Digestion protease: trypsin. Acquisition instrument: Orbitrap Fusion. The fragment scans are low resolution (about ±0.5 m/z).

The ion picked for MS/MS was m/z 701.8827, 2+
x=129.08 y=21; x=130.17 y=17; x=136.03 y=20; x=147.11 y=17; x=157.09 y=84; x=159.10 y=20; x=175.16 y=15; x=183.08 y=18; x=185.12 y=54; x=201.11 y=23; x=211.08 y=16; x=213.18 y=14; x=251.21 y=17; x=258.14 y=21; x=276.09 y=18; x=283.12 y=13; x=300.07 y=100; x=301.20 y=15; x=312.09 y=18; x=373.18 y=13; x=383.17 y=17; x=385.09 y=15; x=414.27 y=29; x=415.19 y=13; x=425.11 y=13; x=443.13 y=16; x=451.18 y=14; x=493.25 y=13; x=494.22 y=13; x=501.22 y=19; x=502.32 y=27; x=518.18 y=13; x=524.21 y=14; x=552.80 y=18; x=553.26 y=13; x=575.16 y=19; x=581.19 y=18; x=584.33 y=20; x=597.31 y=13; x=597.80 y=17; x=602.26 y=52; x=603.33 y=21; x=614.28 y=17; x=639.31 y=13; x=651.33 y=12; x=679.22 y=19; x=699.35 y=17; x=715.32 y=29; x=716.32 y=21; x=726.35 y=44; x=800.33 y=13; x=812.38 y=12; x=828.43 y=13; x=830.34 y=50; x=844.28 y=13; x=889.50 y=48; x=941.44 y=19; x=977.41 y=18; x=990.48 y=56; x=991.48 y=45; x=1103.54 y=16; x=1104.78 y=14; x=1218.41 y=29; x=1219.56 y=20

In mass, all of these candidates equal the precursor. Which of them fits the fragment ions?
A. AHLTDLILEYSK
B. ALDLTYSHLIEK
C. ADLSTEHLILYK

Which one? B, ALDLTYSHLIEK. Matched b and y fragment ions: 5 for A, 13 for B and 4 for C.

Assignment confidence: 0.99
Annotated peaks: b3 (300.07); a2 (157.09); y8 (990.48); b2 (185.12); y7 (889.50); y6 (726.35); y4 (502.32); y1-H2O (129.08); y2-H2O (258.14); Y immonium (136.03); y2 (276.09); y1 (147.11); y9 (1103.54); y5 (639.31)